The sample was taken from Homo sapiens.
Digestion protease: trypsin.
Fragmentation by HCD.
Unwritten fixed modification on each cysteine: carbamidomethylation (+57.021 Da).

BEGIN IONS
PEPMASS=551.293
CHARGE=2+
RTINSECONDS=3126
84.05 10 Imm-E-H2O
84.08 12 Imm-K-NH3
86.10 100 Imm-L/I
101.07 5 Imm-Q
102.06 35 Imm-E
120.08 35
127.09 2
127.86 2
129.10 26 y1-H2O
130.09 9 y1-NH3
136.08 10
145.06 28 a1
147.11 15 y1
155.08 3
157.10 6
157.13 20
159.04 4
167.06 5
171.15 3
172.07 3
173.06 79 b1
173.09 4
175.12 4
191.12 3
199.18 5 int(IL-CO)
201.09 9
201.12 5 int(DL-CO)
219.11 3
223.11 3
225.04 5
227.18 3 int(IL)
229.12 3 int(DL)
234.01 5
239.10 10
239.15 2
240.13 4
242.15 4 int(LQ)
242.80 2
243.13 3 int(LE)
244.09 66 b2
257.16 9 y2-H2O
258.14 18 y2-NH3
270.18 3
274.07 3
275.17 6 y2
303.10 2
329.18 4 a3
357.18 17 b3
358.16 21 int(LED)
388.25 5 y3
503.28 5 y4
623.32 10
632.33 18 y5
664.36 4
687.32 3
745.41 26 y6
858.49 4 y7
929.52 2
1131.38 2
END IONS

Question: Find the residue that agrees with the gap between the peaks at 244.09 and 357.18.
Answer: The separation is 113.09, consistent with leucine or isoleucine (L/I) at residue mass 113.08.

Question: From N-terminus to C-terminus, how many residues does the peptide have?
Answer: Number of residues: 9.

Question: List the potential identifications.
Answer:
#1 [+43.0058]-EAILEDLQK - near certain

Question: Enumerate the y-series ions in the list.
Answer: y1, y2, y3, y4, y5, y6 and y7.

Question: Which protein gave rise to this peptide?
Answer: Long-chain-fatty-acid--CoA ligase 5 (ACSL5, Q9ULC5), residues 617 to 625.

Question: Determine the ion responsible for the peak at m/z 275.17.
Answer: Peak at m/z 275.17, assigned y2: the last 2 residues (QK), charge 1+.

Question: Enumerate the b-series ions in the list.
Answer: b1, b2 and b3.